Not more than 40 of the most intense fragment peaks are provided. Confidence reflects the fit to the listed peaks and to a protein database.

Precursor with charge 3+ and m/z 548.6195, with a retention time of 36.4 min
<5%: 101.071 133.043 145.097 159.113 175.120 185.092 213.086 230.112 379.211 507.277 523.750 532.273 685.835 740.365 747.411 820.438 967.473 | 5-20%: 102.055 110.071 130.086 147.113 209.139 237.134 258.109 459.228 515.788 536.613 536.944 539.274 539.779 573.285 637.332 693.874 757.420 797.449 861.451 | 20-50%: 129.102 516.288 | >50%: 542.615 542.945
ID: QEIKVEC[+57.0215]PKEANAK (prob. 0.99)
Modified residues: carbamidomethylation on C7
Formula: C69H118N20O24S
Bond coverage: 8 of 13
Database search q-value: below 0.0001
Neutral mass: 1642.837 Da
Order taken from the database: Q1-E2, P8-K9, E10-A13
What each peak is:
147.113 → y1
532.273 → y5
757.420 → y7
379.211 → y7++
459.228 → y8++
523.750 → y9++
573.285 → y10++
637.332 → y11++
693.874 → y12++
258.109 → b2
129.102 → y1-H2O
130.086 → y1-NH3
740.365 → b13-H2O++
101.071 → a1
230.112 → a2
542.615 → parent-H2O+++
542.945 → parent-NH3+++
102.055 → E immonium
133.043 → C(cam) immonium

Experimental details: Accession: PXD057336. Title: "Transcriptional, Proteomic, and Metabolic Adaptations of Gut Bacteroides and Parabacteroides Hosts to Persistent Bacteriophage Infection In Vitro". The digest was prepared with trypsin. The measurements used Orbitrap Exploris 480 as the mass spectrometer and HCD for fragmentation.